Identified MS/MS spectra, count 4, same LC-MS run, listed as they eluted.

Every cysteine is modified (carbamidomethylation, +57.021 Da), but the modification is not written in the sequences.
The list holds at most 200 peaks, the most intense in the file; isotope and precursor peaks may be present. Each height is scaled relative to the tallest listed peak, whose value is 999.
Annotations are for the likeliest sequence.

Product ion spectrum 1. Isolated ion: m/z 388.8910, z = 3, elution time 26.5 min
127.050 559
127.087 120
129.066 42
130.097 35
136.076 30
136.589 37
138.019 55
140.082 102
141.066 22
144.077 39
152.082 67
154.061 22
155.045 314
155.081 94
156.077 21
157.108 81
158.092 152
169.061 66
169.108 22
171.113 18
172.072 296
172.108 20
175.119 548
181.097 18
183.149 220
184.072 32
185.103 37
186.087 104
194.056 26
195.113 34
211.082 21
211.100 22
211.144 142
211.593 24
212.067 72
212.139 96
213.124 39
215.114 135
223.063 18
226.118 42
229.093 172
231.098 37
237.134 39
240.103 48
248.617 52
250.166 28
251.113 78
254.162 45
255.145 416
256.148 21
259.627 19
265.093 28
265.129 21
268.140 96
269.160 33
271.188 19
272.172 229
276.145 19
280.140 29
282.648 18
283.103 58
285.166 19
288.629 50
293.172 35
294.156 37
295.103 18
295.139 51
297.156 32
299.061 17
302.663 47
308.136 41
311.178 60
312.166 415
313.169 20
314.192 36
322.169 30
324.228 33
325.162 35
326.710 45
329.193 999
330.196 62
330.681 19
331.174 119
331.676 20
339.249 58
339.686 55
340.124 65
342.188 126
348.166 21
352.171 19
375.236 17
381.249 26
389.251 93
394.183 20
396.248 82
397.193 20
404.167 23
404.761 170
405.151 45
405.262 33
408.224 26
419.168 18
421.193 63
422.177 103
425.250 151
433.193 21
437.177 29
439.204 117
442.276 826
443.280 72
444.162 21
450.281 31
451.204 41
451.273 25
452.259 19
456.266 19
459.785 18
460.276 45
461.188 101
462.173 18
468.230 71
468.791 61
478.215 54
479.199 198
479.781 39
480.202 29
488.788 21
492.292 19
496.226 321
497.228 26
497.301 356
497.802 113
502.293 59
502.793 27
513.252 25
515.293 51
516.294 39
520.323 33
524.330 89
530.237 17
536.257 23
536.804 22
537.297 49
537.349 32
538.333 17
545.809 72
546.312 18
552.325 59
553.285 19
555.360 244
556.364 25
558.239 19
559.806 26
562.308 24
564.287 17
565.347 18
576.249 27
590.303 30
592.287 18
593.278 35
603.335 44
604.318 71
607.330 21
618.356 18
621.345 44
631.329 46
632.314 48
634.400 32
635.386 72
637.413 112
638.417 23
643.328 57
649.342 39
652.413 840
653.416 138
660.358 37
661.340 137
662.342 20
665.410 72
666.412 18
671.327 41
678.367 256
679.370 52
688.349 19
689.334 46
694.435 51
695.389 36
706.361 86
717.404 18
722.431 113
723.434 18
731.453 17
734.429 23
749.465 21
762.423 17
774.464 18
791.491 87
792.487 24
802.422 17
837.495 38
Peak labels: 175.119: y1 +R | 272.172: y2 +P | 136.589: y2(2+) | 329.193: y3 +G | 442.276: y4 +L | 555.360: y5 +L | 652.413: y6 +P | 326.710: y6(2+) | 404.761: y7(2+) +R | 468.791: y8(2+) +Q | 497.301: y9(2+) +G | 172.072: b2 +GN | 229.093: b3 +G | 513.252: b5 +QR | 157.108: y1-H2O | 158.092: y1-NH3 | 254.162: y2-H2O | 255.145: y2-NH3 | 312.166: y3-NH3 | 425.250: y4-NH3 | 538.333: y5-NH3 | 635.386: y6-NH3 | 791.491: y7-NH3 | 396.248: y7-NH3(2+) | 460.276: y8-NH3(2+) | 488.788: y9-NH3(2+) | 545.809: y10-NH3(2+) | 154.061: b2-H2O | 155.045: b2-NH3 | 211.082: b3-H2O | 212.067: b3-NH3 | 340.124: b4-NH3 | 496.226: b5-NH3 | 248.617: b5-NH3(2+) | 593.278: b6-NH3 | 706.361: b7-NH3 | 144.077: a2 | 127.087: internal GP-CO | 155.081: internal GP | 171.113: internal LG | 183.149: internal PL-CO | 186.087: internal GQ | 211.144: internal PL | 285.166: internal QR | 324.228: internal PLL | 342.188: internal GQR | 381.249: internal PLLG | 256.148: y2-NH3 isotope | 313.169: y3-NH3 isotope | 330.196: y3 isotope | 405.262: y7(2+) isotope | 443.280: y4 isotope | 497.228: b5-NH3 isotope | 497.802: y9(2+) isotope | 546.312: y10-NH3(2+) isotope | 556.364: y5 isotope | 653.416: y6 isotope | 792.487: y7-NH3 isotope
Possible peptides:
1. GNGQRPLLGPR	confident
PTMs: none
Chemical formula: C49H85N19O14
Calculated mass: 1163.6523 Da

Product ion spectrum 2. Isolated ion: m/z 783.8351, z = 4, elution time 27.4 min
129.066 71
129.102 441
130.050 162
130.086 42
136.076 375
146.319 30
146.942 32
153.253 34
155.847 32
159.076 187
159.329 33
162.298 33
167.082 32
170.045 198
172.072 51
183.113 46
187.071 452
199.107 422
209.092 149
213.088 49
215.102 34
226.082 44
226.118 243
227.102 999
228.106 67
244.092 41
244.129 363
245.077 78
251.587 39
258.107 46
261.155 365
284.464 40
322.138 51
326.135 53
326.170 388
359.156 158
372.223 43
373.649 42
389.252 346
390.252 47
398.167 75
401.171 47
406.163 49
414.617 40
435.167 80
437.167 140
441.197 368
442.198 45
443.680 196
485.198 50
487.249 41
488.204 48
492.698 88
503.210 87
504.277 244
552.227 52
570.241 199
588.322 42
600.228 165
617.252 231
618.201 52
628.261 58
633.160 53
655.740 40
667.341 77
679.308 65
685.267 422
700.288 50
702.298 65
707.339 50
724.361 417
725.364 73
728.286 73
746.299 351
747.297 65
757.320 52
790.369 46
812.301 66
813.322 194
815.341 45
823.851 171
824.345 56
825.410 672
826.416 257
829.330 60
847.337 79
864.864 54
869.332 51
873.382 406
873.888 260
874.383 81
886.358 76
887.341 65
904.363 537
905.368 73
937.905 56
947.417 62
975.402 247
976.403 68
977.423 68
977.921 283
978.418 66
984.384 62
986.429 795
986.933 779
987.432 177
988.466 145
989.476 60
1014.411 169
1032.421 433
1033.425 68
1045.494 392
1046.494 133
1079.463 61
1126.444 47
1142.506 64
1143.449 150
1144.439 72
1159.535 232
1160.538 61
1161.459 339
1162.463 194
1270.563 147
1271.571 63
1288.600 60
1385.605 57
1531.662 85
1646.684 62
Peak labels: 261.155: y2 +NK | 389.252: y3 +K | 504.277: y4 +D | 667.341: y5 +Y | 724.361: y6 +G | 825.410: y7 +T | 988.466: y8 +Y | 1045.494: y9 +G | 1159.535: y10 +N | 1531.662: y13 +EDQ | 1646.684: y14 +D | 823.851: y14(2+) | 873.382: y15(2+) +V | 937.905: y16(2+) +E | 986.429: y17(2+) +P | 1079.463: y19(2+) +GE | 244.129: b2 +KD | 359.156: b3 +D | 503.210: b5 +SG | 617.252: b6 +N | 746.299: b7 +E | 373.649: b7(2+) | 847.337: b8 +T | 904.363: b9 +G | 975.402: b10 +A | 488.204: b10(2+) | 1032.421: b11 +G | 1161.459: b12 +E | 129.102: y1-H2O | 130.086: y1-NH3 | 372.223: y3-NH3 | 487.249: y4-NH3 | 707.339: y6-NH3 | 1142.506: y10-NH3 | 1270.563: y11-NH3 | 1385.605: y12-NH3 | 815.341: y14-NH3(2+) | 864.864: y15-NH3(2+) | 977.423: y17-H2O(2+) | 977.921: y17-NH3(2+) | 226.118: b2-H2O | 227.102: b2-NH3 | 485.198: b5-H2O | 600.228: b6-NH3 | 728.286: b7-H2O | 829.330: b8-H2O | 886.358: b9-H2O | 887.341: b9-NH3 | 443.680: b9-H2O(2+) | 1014.411: b11-H2O | 1143.449: b12-H2O | 129.066: internal GA | 159.076: internal TG | 172.072: internal GN | 187.071: internal GE | 215.102: internal VD | 226.082: internal NE-H2O | 244.092: internal NE | 245.077: internal DE | 258.107: internal AGE | 322.138: internal GYT | 326.170: internal PEV | 437.167: internal TGYD | 441.197: internal PEVD | 570.241: internal PEVDE | 685.267: internal PEVDED | 136.076: immonium Y | 228.106: b2-NH3 isotope | 390.252: y3 isotope | 442.198: internal PEVD isotope | 725.364: y6 isotope | 747.297: b7 isotope | 824.345: y14(2+) isotope | 826.416: y7 isotope | 873.888: y15(2+) isotope | 874.383: y15(2+) 2nd isotope | 905.368: b9 isotope | 976.403: b10 isotope | 978.418: y17-NH3(2+) isotope | 986.933: y17(2+) isotope | 987.432: y17(2+) 2nd isotope | 989.476: y8 isotope | 1033.425: b11 isotope | 1046.494: y9 isotope | 1160.538: y10 isotope | 1162.463: b12 isotope | 1271.571: y11-NH3 isotope
Possible peptides:
1. KDDSGNETGAGEPEVDEDQNGYTGYDKNK	confident
PTMs: none
Chemical formula: C127H190N36O57
Calculated mass: 3131.3076 Da

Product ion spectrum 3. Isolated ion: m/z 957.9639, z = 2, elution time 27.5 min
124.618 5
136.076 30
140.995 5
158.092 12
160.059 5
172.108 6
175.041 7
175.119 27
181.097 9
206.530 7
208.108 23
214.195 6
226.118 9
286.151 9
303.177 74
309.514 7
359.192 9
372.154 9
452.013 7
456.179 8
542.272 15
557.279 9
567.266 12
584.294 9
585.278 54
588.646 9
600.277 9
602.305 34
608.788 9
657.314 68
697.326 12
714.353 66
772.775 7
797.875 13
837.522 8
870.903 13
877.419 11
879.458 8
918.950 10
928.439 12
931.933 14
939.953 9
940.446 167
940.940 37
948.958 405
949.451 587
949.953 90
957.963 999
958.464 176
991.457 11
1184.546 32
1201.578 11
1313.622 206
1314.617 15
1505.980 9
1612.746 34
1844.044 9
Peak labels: 175.119: y1 +R | 303.177: y3 +AG | 714.353: y8 | 877.419: y9 +Y | 991.457: y10 +N | 608.788: y12(2+) +PQ | 1313.622: y13 +P | 657.314: y13(2+) | 226.118: b2 +QP | 602.305: b5 +YGR | 1201.578: b10 | 1612.746: b15 | 870.903: b17(2+) +AG | 158.092: y1-NH3 | 286.151: y3-NH3 | 542.272: y6-H2O | 600.277: y7-NH3 | 697.326: y8-NH3 | 208.108: b2-H2O | 372.154: b3-NH3 | 584.294: b5-H2O | 585.278: b5-NH3 | 1184.546: b10-NH3 | 797.875: b15-H2O(2+) | 948.958: precursor-H2O(2+) | 949.451: precursor-NH3(2+) | 957.963: precursor(2+) | 136.076: immonium Y | 949.953: precursor-NH3(2+) isotope | 958.464: precursor(2+) isotope | 1314.617: y13 isotope
Possible peptides:
1. QPYGRPPQNYPGAGEAGR	fairly confident
PTMs: none
Chemical formula: C83H123N27O26
Calculated mass: 1913.9133 Da

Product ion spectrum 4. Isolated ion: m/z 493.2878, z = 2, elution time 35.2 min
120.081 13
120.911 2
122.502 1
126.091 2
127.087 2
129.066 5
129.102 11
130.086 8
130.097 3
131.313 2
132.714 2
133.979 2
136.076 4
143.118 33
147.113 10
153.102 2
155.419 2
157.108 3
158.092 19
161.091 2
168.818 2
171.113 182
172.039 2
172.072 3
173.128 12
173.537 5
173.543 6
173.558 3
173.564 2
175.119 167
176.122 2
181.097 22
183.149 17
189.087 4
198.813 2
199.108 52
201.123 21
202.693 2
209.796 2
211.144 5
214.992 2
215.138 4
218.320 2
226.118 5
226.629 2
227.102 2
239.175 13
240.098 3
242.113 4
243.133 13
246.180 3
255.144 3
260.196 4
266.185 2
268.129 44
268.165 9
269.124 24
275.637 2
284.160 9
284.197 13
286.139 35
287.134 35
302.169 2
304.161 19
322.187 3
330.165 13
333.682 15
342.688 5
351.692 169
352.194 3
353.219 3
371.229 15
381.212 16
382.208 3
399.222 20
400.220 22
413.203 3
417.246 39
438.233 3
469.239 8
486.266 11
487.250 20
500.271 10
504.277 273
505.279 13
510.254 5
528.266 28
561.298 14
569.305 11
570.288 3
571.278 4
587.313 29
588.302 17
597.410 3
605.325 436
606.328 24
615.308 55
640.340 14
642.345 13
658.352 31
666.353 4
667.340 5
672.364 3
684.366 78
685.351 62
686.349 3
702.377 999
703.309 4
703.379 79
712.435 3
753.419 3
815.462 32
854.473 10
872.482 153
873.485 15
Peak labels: 175.119: y1 +R | 304.161: y2 +E | 417.246: y3 +L | 504.277: y4 +S | 605.325: y5 +T | 702.377: y6 +P | 351.692: y6(2+) | 815.462: y7 +L | 872.482: y8 +G | 171.113: b2 +LG | 284.197: b3 +L | 157.108: y1-H2O | 158.092: y1-NH3 | 287.134: y2-NH3 | 400.220: y3-NH3 | 486.266: y4-H2O | 487.250: y4-NH3 | 587.313: y5-H2O | 588.302: y5-NH3 | 684.366: y6-H2O | 685.351: y6-NH3 | 342.688: y6-H2O(2+) | 854.473: y8-H2O | 153.102: b2-H2O | 266.185: b3-H2O | 143.118: a2 | 161.091: internal TS-CO | 173.128: internal SL-CO | 181.097: internal PT-H2O | 183.149: internal LP-CO | 189.087: internal TS | 199.108: internal PT | 201.123: internal SL | 211.144: internal LP | 215.138: internal LE-CO | 243.133: internal LE | 268.129: internal PTS-H2O | 268.165: internal GLP | 284.160: internal TSL-H2O | 286.139: internal PTS | 302.169: internal TSL | 330.165: internal SLE | 399.222: internal LPTS | 528.266: internal PTSLE | 176.122: y1 isotope | 352.194: y6(2+) isotope | 505.279: y4 isotope | 606.328: y5 isotope | 686.349: y6-NH3 isotope | 703.379: y6 isotope | 873.485: y8 isotope
Possible peptides:
1. LGLPTSLER	confident
PTMs: none
Chemical formula: C43H76N12O14
Calculated mass: 984.5604 Da

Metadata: Cleaved with trypsin. The peptides were measured on Orbitrap Fusion.